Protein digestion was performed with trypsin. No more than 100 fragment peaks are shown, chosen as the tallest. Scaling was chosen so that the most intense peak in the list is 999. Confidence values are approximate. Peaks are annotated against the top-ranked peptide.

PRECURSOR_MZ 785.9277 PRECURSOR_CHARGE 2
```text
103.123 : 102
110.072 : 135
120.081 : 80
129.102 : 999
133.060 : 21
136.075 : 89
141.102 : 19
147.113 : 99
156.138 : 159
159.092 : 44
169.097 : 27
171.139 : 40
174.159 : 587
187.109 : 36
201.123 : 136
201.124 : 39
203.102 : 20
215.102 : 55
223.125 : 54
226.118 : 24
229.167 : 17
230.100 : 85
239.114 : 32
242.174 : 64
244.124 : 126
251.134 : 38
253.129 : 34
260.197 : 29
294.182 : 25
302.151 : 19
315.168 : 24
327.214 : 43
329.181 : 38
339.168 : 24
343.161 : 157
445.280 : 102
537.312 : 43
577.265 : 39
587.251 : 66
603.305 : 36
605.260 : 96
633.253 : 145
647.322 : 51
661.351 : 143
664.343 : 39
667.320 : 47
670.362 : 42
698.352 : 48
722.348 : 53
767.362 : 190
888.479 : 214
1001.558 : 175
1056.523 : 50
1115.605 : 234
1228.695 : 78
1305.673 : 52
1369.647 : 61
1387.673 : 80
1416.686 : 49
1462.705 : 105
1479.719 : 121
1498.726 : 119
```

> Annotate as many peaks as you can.
y1 +K at 147.113 | y2 +I at 260.197 | y4 +GQ at 445.280 | y6 +TD at 661.351 | y8 +NL at 888.479 | y9 +L at 1001.558 | y10 +N at 1115.605 | y11 +L at 1228.695 | b2 +VD at 215.102 | b3 +Q at 343.161 | y1-H2O at 129.102 | y12-NH3²⁺ at 670.362 | a2 at 187.109 | a3 at 315.168 | int. NLT at 329.181

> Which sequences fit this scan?
VDQLNLNLTDGQIK
Confidence: high, 99%
Runners-up: none in contention

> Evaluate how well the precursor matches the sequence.
The m/z calculates to 785.9254, so the error is +2.9 ppm.

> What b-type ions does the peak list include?
b2 and b3.

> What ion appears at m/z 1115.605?
m/z 1115.605 is labelled y10, which refers to the last 10 residues (NLNLTDGQIK), charge 1+.